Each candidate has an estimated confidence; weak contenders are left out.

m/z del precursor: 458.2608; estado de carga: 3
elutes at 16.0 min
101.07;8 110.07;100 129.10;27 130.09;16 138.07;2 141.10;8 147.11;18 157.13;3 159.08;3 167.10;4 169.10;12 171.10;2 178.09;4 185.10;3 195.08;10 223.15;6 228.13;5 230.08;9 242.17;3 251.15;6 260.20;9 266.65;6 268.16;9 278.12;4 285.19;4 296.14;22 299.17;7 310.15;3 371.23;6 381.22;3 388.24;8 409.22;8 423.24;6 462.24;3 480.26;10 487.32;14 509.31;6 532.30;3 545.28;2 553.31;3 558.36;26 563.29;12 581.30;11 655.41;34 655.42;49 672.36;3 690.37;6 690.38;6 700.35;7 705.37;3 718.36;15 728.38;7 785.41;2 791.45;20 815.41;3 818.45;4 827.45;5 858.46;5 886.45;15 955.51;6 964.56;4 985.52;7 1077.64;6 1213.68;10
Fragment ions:
- 147.11: y1
- 260.20: y2
- 487.32: y4
- 558.36: y5
- 655.42: y6
- 964.56: y9
- 1077.64: y10
- 159.08: b2
- 296.14: b3
- 409.22: b4
- 480.26: b5
- 581.30: b6
- 718.36: b7
- 815.41: b8
- 886.45: b9
- 985.52: b10
- 129.10: y1-H2O
- 130.09: y1-NH3
- 371.23: y3-NH3
- 278.12: b3-H2O
- 462.24: b5-H2O
- 563.29: b6-H2O
- 700.35: b7-H2O
- 381.22: a4
- 553.31: a6
- 690.37: a7
- 858.46: a9
- 169.10: internal PA
- 228.13: internal VQ
- 251.15: internal HL
- 268.16: internal PAV
- 299.17: internal AVQ
- 310.15: internal ATH
- 423.24: internal HLAT
- 509.31: internal PAVQL
- 110.07: imm. H
Call: TGHLATHPAVQLK
Confidence in the match: very strong, 99%
Next best: none
Elemental formula: C61H101N19O17
Monoisotopic mass: 1371.7623 Da
Precursor mass error: -1.2 ppm
Explained intensity: 72%
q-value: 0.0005
From protein: Vitellogenin-like (AOXY_G13922, A0AAD8G1Q3)

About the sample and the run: The material is from Acipenser baerii. Proteolysis: trypsin. Instrument = Orbitrap Exploris 480.